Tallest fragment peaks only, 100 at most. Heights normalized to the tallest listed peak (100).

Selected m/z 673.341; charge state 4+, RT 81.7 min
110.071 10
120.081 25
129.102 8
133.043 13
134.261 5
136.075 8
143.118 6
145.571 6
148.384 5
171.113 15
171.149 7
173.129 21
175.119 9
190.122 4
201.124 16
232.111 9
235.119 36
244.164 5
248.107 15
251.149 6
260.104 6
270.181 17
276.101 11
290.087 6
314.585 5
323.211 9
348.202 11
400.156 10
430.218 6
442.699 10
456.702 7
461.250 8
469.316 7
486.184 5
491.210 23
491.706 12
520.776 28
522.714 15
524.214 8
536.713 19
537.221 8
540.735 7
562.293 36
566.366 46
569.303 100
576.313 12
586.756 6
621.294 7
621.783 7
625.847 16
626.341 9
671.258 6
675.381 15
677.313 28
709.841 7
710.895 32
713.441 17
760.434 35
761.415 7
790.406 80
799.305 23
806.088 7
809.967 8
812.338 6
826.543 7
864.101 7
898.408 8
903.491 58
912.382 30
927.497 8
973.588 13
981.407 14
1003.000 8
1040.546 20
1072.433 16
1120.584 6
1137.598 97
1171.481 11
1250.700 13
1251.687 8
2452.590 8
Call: TC[Propionamide]EEHQLC[Carbamidomethyl]VVAVLPHILDTGATGR (prob. 0.75)
Assigned peaks: 569.30 -> y11++, 1137.60 -> y11+, 790.41 -> y8+, 903.49 -> y9+, 235.12 -> PH internal, 562.29 -> y6+, 760.43 -> y15++, 710.90 -> y14++, 912.38 -> b7+, 677.31 -> y7+, 520.78 -> y10++, 799.31 -> b6+, 1040.55 -> y10+, 536.71 -> b8++, 270.18 -> VVA internal, 625.85 -> y12++, 1072.43 -> b8+, 171.11 -> VA internal, 675.38 -> y13++, 248.11 -> a2+, 1250.70 -> y12+, 133.04 -> Imm-C(cam), 576.31 -> PHILD internal, 276.10 -> b2+, 348.20 -> LPH internal, 1171.48 -> b9+, 400.16 -> b6++, 110.07 -> Imm-H, 175.12 -> y1+, 461.25 -> y5+, 809.97 -> y16++, 456.70 -> b7++, 1120.58 -> y11-NH3+, 143.12 -> VA-CO internal, 251.15 -> HI internal

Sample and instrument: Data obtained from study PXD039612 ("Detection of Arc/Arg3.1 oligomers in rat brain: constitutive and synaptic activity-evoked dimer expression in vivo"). The sample was obtained from Rattus norvegicus. Proteins were subjected to digestion with trypsin. These are HCD spectra acquired on Orbitrap Exploris 480.